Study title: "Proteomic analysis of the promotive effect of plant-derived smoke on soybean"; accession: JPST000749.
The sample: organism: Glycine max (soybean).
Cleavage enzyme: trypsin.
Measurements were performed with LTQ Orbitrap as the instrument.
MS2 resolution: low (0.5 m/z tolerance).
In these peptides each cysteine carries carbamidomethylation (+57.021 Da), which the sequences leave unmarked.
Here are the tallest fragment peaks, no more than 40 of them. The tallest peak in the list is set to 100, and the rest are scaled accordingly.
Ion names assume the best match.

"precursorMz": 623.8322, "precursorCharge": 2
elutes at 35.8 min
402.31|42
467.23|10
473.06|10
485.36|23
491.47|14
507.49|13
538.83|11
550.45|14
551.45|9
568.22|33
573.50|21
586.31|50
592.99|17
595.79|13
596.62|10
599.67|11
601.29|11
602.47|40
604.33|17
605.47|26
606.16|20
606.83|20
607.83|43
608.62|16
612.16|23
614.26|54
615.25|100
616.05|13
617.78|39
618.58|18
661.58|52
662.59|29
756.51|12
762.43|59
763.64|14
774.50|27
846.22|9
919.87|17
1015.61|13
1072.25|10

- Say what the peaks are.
  402.31: y4; 604.33: y6; 661.58: y7; 762.43: y8; 538.83: y12^2; 485.36: b6; 774.50: b9; 1015.61: b12; 467.23: b6-H2O; 756.51: b9-H2O; 586.31: b7 or y6-H2O; 615.25: p-H2O^2; 662.59: y7+i

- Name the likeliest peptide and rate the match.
  GLASGVTGMAGLGR (confidence 99%)

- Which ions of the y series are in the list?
  y4, y6, y7, y8 and y12.

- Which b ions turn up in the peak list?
  b6, b9 and b12.

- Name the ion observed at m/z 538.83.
  It is y12^2 at m/z 538.83: the last 12 residues (ASGVTGMAGLGR), charge 2+.

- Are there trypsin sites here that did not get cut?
  The peptide contains none.